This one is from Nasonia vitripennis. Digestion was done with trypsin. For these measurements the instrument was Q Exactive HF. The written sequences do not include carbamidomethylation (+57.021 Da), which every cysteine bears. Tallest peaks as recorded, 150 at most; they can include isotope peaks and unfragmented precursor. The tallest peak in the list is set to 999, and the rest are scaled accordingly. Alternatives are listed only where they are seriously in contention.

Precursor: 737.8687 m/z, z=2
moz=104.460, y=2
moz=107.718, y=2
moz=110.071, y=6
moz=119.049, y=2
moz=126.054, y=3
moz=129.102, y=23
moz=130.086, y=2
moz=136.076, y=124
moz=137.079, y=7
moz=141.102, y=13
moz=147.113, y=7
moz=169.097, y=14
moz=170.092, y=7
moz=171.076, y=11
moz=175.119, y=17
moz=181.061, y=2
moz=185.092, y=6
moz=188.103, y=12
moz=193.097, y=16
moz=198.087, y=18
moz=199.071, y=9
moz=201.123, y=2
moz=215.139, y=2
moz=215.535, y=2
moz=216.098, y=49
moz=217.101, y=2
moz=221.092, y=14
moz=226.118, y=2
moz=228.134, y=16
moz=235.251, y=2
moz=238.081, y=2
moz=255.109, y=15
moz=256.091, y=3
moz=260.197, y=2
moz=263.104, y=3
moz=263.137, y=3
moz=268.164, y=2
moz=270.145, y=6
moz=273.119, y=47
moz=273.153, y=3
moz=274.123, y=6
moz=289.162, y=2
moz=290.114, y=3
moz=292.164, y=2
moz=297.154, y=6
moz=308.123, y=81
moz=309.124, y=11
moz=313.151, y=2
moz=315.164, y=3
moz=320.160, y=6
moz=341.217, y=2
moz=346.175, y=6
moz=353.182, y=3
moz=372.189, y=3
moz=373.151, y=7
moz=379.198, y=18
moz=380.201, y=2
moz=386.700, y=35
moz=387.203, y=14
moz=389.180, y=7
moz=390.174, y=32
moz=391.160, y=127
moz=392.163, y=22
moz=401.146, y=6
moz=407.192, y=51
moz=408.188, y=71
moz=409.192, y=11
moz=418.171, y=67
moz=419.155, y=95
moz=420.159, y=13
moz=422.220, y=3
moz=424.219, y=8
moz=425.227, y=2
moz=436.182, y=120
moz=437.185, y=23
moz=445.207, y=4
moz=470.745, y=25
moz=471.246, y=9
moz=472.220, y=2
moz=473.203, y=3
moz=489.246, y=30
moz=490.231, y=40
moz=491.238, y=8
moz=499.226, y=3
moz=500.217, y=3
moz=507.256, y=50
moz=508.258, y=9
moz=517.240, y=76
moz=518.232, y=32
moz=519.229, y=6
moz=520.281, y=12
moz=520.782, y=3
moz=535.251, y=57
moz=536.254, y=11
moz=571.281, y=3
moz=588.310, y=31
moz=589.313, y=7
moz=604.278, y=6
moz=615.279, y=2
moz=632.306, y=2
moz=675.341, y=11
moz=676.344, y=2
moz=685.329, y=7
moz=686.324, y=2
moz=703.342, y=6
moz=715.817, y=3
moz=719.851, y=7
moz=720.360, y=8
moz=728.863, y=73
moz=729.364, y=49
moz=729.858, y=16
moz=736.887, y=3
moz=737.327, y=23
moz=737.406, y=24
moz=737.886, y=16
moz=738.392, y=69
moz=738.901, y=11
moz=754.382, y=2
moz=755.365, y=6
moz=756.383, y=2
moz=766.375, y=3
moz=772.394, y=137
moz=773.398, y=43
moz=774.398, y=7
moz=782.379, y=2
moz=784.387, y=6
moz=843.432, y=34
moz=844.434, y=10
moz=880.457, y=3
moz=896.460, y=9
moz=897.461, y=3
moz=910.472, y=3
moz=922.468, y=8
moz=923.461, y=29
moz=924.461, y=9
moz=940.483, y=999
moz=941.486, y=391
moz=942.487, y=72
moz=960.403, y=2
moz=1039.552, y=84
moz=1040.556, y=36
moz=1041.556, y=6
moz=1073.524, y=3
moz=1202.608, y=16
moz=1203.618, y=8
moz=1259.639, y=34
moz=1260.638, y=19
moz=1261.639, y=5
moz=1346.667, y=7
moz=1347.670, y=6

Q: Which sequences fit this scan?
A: QSGYVPAPSPTTNR 0.99

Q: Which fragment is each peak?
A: immonium Y at 136.076 | immonium Y 13C at 137.079 | PA-CO internal at 141.102 | PA internal at 169.097 | y1 at 175.119 | PS internal at 185.092 | a2 at 188.103 | GY-CO internal at 193.097 | b2-H2O at 198.087 | b2-NH3 at 199.071 | b2 at 216.098 | b2 13C at 217.101 | GY internal at 221.092 | b3-H2O at 255.109 | b3-NH3 at 256.091 | YV internal at 263.137 | VPA internal at 268.164 | b3 at 273.119 | b3 13C at 274.123 | y2 at 289.162 | SGY-H2O internal at 290.114 | SGY internal at 308.123 | SGY internal 13C at 309.124 | GYV internal at 320.160 | PAPS internal at 353.182 | y7²⁺ at 386.700 | y7²⁺ 13C at 387.203 | SGYV internal at 407.192 | a4 at 408.188 | a4 13C at 409.192 | b4-H2O at 418.171 | b4-NH3 at 419.155 | b4-NH3 13C at 420.159 | y8²⁺ at 422.220 | b4 at 436.182 | b4 13C at 437.185 | y9²⁺ at 470.745 | y9²⁺ 13C at 471.246 | a5 at 507.256 | a5 13C at 508.258 | b5-H2O at 517.240 | y10²⁺ at 520.281 | y10²⁺ 13C at 520.782 | b5 at 535.251 | b5 13C at 536.254 | y5-NH3 at 571.281 | y5 at 588.310 | y5 13C at 589.313 | b6-NH3 at 615.279 | b6 at 632.306 | y6 at 675.341 | y6 13C at 676.344 | b7-H2O at 685.329 | b7 at 703.342 | p-H2O²⁺ at 728.863 | p-H2O²⁺ 13C at 729.364 | y7-H2O at 754.382 | y7-NH3 at 755.365 | y7 at 772.394 | y7 13C at 773.398 | y7 13C2 at 774.398 | b8-H2O at 782.379 | y8 at 843.432 | y8 13C at 844.434 | y9-H2O at 922.468 | y9-NH3 at 923.461 | y9-NH3 13C at 924.461 | y9 at 940.483 | y9 13C at 941.486 | y9 13C2 at 942.487 | y10 at 1039.552 | y10 13C at 1040.556 | y10 13C2 at 1041.556 | y11 at 1202.608 | y11 13C at 1203.618 | y12 at 1259.639 | y12 13C at 1260.638 | y12 13C2 at 1261.639 | y13 at 1346.667 | y13 13C at 1347.670

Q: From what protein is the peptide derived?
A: Uncharacterized protein (A0A7M7HCJ7), residues 344 to 357 (not unique: other genes encoding it, 1).